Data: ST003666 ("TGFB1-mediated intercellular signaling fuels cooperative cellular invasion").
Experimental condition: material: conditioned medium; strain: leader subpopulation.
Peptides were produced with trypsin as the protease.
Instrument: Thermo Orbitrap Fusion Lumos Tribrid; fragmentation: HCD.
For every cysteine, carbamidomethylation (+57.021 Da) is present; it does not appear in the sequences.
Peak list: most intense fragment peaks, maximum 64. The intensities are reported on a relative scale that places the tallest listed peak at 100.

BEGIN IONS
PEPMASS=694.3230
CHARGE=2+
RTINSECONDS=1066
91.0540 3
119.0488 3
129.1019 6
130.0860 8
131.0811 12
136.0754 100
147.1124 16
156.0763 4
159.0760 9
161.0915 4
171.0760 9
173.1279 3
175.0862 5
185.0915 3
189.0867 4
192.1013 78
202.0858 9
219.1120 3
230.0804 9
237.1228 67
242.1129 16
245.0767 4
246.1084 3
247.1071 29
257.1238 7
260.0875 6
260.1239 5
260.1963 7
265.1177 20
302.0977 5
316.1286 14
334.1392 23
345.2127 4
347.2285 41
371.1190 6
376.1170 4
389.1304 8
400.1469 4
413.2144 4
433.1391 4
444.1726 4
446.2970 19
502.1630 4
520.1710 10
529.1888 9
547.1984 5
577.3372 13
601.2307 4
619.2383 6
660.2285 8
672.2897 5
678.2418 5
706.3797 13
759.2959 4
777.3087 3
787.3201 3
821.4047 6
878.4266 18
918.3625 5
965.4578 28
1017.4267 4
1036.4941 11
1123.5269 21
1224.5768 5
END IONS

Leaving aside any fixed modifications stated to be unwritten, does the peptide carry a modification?
None.

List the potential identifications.
YTSASGDEMVSLK
Estimated probability: 0.99

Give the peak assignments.
y1 147.1124, y2 260.1963, y3 347.2285, y4 446.2970, y5 577.3372, y6 706.3797, y7 821.4047, y8 878.4266, y9 965.4578, y10 1036.4941, y11 1123.5269, y12 1224.5768, b2 265.1177, y1-H2O 129.1019, y1-NH3 130.0860, b2-H2O 247.1071, b3-H2O 334.1392, a2 237.1228, internal-SA-CO 131.0811, internal-SA 159.0760, internal-TS-CO 161.0915, internal-TS-H2O 171.0760, internal-TS 189.0867, internal-TSA-H2O 242.1129, internal-DE 245.0767, internal-SAS 246.1084, internal-SGD 260.0875, internal-TSA 260.1239, internal-GDE 302.0977, internal-DEM 376.1170, internal-SGDE 389.1304, internal-GDEM 433.1391, immonium Y 136.0754

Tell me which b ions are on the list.
b2.